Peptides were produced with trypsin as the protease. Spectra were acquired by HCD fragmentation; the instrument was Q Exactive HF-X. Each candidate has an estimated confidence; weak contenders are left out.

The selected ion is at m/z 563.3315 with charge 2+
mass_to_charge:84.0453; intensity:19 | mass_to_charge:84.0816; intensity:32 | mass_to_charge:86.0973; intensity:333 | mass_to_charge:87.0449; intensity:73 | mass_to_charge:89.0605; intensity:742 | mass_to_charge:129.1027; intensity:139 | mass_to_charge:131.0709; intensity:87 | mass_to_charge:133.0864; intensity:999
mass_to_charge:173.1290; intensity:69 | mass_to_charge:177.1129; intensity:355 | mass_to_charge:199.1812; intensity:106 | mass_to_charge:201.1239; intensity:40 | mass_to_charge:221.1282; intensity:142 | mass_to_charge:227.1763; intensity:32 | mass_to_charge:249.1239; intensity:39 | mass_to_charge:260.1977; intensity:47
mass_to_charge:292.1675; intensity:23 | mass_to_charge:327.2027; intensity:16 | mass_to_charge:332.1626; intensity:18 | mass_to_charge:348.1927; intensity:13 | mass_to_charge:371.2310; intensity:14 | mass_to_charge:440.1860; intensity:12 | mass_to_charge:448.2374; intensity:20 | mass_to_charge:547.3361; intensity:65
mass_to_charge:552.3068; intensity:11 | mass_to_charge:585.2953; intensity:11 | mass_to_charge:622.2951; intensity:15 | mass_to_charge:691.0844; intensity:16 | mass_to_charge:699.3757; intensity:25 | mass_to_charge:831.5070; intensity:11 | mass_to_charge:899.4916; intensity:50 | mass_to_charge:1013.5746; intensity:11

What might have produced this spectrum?
* LLSIFYELK (99%)

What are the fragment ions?
84.0453 immonium E-H2O | 84.0816 immonium K-NH3 | 86.0973 immonium L/I | 129.1027 y1-H2O+ | 199.1812 a2+ | 227.1763 b2+ | 260.1977 y2+ | 371.2310 y3-H2O+ | 552.3068 y4+ | 699.3757 y5+ | 899.4916 y7+

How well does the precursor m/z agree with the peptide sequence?
We calculate m/z 563.3314, so the error is +0.3 ppm.

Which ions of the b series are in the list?
b2.

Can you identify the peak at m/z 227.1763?
m/z 227.1763 corresponds to b2+, i.e. the first 2 residues (LL), charge 1+.